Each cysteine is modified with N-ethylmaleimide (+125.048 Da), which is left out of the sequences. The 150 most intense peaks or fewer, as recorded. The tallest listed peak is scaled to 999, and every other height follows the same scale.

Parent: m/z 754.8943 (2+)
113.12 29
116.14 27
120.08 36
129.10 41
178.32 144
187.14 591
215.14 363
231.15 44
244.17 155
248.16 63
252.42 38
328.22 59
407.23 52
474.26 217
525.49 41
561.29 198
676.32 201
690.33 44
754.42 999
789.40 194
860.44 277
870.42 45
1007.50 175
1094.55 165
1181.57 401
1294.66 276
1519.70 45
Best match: TLLSSFAIDSPETK
Confidence: 0.99
Alternatives: none
Modifications: none | Formula: C67H109N15O24 | Theoretical neutral mass: 1507.7770 Da | Share of listed intensity explained: 66% | Bonds covered: 10 of 13 | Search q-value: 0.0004 | Precursor neutral mass: 1507.774 Da
What each peak is: 187.14 -> a2 | 1181.57 -> y11 | 215.14 -> b2 | 860.44 -> y8 | 1294.66 -> y12 | 474.26 -> y4 | 676.32 -> y6 | 561.29 -> y5 | 789.40 -> y7 | 1007.50 -> y9 | 1094.55 -> y10 | 248.16 -> y2 | 328.22 -> b3 | 129.10 -> y1-H2O | 120.08 -> immonium F

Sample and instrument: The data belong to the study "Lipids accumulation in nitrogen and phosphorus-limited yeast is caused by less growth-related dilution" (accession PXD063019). Species in the dataset: Yarrowia lipolytica and Rhodotorula toruloides. Proteolytic enzyme: trypsin. Fragmentation technique: HCD.